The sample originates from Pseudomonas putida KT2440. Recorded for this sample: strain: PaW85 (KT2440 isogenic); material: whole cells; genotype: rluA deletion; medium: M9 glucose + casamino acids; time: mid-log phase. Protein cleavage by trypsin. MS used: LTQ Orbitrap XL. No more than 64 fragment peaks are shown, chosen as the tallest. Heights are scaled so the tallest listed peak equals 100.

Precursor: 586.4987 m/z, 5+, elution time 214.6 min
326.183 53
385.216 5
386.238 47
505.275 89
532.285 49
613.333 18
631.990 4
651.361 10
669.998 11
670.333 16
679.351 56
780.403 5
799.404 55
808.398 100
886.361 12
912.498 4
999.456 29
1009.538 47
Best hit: LRDFFEIDSEFHGVGGLPIWHESIK (fairly high)
Modifications: none | Molecular formula: C137H198N34O38 | Error: -1.2 ppm | Bond coverage: 9 of 24 | Protein's organism: Pseudomonas putida | Measured neutral mass: 2927.457 Da | Residues whose order the peaks leave open: L1-D3, D8-L17, H21-K25
Peak assignments: 385.216 b3, 505.275 y8++, 532.285 b4, 613.333 y5, 651.361 a5, 669.998 y18+++, 670.333 y18+++ isotope, 679.351 b5, 780.403 a6, 799.404 y6, 808.398 b6, 912.498 y7, 1009.538 y8